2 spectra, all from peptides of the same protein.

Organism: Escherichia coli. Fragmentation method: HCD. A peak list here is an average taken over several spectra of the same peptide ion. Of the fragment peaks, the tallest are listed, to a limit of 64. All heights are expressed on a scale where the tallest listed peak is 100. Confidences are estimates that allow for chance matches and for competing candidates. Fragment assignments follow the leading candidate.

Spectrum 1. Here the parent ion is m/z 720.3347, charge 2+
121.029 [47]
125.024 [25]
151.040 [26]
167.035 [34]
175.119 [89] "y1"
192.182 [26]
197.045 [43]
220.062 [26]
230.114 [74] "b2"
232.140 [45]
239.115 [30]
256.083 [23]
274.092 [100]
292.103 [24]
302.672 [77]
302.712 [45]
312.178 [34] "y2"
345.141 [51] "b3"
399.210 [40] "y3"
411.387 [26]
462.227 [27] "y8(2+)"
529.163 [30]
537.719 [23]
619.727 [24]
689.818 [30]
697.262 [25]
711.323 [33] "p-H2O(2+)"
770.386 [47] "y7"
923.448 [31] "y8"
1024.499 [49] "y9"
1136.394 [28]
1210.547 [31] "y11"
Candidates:
1. TQDATH(+15.99)GNSLSHR (almost certain)

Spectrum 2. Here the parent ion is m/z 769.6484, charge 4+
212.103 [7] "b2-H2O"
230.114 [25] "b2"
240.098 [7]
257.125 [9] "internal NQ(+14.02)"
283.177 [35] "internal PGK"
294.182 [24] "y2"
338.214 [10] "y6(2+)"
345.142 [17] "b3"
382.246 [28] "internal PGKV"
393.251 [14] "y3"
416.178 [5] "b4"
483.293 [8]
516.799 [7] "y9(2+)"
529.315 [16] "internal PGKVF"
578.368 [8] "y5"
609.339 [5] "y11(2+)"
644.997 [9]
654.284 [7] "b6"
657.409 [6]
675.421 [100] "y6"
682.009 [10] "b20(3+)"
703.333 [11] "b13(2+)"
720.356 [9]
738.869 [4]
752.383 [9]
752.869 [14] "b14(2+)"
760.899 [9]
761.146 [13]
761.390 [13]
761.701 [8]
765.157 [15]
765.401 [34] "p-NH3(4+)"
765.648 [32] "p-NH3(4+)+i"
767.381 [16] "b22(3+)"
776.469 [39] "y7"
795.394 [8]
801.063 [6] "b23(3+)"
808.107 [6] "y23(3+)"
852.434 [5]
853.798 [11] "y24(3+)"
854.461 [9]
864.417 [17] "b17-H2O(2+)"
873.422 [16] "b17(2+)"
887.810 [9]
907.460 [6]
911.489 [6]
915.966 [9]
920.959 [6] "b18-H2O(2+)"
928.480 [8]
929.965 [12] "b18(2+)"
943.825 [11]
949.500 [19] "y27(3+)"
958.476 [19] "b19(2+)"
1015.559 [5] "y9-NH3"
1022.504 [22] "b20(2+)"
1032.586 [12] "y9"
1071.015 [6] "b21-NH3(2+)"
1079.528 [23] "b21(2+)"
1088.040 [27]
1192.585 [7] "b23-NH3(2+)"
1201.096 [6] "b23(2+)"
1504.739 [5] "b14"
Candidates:
1. TQDATHGNSLSHRVPGSIGQNQ(+14.02)TPGKVFK (almost certain)

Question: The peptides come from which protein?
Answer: Large ribosomal subunit protein uL3 (rplC, P60438).

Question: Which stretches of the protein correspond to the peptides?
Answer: TQDATHGNSLSHR (129-141), TQDATHGNSLSHRVPGSIGQNQTPGKVFK (129-157).

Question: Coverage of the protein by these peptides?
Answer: 14% (29 of 209 residues).